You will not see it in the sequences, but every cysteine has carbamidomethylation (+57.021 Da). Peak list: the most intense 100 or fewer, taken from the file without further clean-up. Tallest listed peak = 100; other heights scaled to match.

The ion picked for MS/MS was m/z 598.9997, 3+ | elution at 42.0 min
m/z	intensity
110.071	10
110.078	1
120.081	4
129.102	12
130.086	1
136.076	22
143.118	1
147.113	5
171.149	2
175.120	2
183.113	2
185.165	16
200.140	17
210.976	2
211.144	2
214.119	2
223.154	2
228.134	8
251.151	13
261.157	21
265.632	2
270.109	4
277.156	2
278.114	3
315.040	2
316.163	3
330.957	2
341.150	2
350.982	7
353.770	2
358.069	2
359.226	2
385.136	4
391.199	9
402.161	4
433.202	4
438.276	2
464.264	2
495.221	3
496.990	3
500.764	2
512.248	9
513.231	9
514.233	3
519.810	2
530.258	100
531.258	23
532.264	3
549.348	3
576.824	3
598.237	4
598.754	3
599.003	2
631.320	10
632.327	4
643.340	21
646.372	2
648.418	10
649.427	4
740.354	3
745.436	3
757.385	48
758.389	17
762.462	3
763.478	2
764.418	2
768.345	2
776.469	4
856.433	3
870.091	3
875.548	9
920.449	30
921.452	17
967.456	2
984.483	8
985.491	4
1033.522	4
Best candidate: HLKGLVNLYNLPGDNK (confident)
Modified residues: none
Intensity explained: 80%
Neutral mass: 1793.977 Da
Order not shown by the fragments: H1-L2, K3-L5, G13-D14
Fragment annotation:
mz,ion
147.113,y1
261.157,y2
433.202,y4
530.258,y5
265.632,y5^2
643.340,y6
757.385,y7
920.449,y8
1033.522,y9
251.151,b2
549.348,b5
648.418,b6
762.462,b7
875.548,b8
438.276,b8^2
519.810,b9^2
576.824,b10^2
129.102,y1-H2O
130.086,y1-NH3
512.248,y5-H2O
513.231,y5-NH3
740.354,y7-NH3
764.418,y14-NH3^2
745.436,b7-NH3
223.154,a2
599.003,precursor^3
200.140,NL-CO internal
211.144,LP internal
214.119,VN internal
228.134,NL internal
270.109,PGD internal
277.156,LY internal
278.114,YN internal
391.199,NLY internal
110.071,immonium H
136.076,immonium Y
514.233,y5-NH3 M+1
531.258,y5 M+1
532.264,y5 M+2
649.427,b6 M+1
758.389,y7 M+1
921.452,y8 M+1

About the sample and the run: Species: Homo sapiens. Enzyme used for proteolysis: trypsin. Ions fragmented via HCD.